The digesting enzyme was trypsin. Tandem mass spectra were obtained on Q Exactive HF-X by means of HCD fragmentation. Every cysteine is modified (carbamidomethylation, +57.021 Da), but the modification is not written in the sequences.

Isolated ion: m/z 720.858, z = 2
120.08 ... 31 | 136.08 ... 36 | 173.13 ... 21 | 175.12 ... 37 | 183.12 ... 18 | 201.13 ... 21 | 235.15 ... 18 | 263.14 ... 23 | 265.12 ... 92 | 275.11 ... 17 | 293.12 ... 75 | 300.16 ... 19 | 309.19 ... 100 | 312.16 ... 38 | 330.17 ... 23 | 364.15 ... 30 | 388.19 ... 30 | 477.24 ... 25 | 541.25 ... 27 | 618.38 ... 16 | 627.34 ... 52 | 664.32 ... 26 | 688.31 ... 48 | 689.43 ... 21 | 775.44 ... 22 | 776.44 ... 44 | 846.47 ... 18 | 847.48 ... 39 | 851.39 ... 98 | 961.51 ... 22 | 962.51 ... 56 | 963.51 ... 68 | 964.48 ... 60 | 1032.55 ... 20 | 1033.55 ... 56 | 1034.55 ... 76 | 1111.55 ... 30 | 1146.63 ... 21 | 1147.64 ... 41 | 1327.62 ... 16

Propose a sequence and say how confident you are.
ISEFLYFNHDR
Estimated probability: 99%

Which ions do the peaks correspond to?
851.39 y6, 964.48 y7, 312.16 b3-H2O, 175.12 y1, 136.08 Y immonium, 120.08 F immonium, 364.15 SEF internal, 1111.55 y8, 541.25 y4, 664.32 y10²⁺, 477.24 b4, 330.17 b3, 201.13 b2, 173.13 a2, 183.12 b2-H2O, 1327.62 y10
Probably mixed in: EYLADASAVELTR, 2+, precursor 719.38. Ions: 293.12 b2, 775.44 y7, 846.47 y8, 961.51 y9, 1032.55 y10